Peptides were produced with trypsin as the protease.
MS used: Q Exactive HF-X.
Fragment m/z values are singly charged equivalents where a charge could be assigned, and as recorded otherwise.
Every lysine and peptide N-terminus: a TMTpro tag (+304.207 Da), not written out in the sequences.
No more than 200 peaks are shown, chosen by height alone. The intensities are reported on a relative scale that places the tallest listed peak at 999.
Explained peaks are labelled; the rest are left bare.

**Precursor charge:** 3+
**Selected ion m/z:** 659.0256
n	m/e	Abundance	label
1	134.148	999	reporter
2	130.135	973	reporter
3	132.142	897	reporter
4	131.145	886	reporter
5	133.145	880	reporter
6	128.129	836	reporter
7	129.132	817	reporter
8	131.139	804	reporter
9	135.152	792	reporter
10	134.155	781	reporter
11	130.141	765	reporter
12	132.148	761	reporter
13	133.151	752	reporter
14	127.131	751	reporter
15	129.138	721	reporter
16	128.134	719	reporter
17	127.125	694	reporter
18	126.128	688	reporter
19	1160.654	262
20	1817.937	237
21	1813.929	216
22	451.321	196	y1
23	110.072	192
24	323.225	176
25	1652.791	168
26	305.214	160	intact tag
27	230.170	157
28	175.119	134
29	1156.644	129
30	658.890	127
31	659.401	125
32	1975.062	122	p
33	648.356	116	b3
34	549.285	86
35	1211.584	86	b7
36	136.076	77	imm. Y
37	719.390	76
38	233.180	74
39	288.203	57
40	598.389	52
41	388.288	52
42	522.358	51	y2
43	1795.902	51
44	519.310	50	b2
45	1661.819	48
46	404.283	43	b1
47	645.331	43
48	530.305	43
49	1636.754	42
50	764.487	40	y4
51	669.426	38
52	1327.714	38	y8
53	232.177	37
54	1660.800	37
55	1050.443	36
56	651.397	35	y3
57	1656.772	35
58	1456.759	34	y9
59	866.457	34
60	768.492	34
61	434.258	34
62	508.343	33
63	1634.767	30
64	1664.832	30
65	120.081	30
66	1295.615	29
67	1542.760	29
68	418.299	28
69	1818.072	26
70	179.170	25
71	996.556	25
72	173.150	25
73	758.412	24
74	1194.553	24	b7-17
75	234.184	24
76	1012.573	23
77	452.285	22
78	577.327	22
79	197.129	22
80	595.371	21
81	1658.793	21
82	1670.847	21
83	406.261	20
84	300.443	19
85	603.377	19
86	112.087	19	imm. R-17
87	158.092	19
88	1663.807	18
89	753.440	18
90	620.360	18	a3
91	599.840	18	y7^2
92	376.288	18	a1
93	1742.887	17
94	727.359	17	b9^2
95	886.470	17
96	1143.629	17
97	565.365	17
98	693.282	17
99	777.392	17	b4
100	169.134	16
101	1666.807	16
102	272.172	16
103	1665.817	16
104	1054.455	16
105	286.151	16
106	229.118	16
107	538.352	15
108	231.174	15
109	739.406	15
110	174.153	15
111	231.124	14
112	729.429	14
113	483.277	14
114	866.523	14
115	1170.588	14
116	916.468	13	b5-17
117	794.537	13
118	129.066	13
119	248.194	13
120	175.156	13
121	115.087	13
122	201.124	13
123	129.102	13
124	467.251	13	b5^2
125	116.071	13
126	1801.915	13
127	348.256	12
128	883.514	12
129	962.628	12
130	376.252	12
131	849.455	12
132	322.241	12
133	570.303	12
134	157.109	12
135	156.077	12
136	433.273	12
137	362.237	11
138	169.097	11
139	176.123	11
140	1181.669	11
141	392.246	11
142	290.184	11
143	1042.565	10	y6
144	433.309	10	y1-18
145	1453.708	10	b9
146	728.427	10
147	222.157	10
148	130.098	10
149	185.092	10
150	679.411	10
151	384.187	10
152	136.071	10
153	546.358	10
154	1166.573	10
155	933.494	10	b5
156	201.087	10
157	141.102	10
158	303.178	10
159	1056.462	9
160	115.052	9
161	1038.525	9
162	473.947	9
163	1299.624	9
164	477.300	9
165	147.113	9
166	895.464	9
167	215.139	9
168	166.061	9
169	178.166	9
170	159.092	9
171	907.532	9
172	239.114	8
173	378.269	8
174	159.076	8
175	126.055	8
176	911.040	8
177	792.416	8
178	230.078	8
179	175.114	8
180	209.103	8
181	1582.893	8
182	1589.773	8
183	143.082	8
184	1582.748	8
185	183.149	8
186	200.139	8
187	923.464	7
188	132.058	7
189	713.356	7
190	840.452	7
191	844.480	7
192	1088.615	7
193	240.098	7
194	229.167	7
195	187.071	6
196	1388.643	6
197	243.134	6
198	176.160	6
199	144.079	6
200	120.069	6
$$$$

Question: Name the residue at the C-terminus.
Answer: Lysine [K].

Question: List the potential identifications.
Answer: VDEERYDIEAK
Confidence: 99%

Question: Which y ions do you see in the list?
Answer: y1, y2, y3, y4, y6, y7, y8 and y9.

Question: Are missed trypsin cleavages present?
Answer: Cleavage was missed after R5, for a total of 1.

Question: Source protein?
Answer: Troponin I, slow skeletal muscle (TNNI1, P19237), residues 76 to 86 (other genes whose proteins hold it: 1).